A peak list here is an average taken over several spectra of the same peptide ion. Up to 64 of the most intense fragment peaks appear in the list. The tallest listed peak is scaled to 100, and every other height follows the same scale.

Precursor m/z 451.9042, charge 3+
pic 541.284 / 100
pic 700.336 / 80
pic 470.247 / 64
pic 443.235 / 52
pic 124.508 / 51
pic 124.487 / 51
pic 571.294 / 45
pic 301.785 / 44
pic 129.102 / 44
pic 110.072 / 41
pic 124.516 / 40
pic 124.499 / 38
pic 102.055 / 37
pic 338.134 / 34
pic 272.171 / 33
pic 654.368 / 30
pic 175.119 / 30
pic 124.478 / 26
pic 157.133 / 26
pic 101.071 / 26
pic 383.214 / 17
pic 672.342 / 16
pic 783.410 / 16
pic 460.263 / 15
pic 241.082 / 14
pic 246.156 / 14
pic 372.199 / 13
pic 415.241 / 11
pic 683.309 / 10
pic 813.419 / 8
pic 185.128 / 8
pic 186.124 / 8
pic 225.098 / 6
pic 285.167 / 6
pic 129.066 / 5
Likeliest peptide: RQSAQELASHAR
Reliability: high
Runners-up: n/a
Molecular formula: C54H92N22O19
Calculated monoisotopic mass: 1352.6909 Da
Explained intensity: 62%
Bond coverage: 10 of 11
Protein match: Glutathione-regulated potassium-efflux system ancillary protein KefG (kefG, P0A756)
Residues: 158-169
Protein's organism: Escherichia coli
Peak assignments: 175.119: y1 | 246.156: y2 | 383.214: y3 | 470.247: y4 | 541.284: y5 | 654.368: y6 | 783.410: y7 | 285.167: b2 | 372.199: b3 | 443.235: b4 | 571.294: b5 | 700.336: b6 | 813.419: b7 | 683.309: b6-NH3 | 415.241: a4 | 672.342: a6 | 157.133: int(LA-CO) | 185.128: int(LA) | 225.098: int(SH) | 101.071: imm. Q | 102.055: imm. E | 110.072: imm. H

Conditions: Sample: Escherichia coli. How were the ions fragmented? By HCD.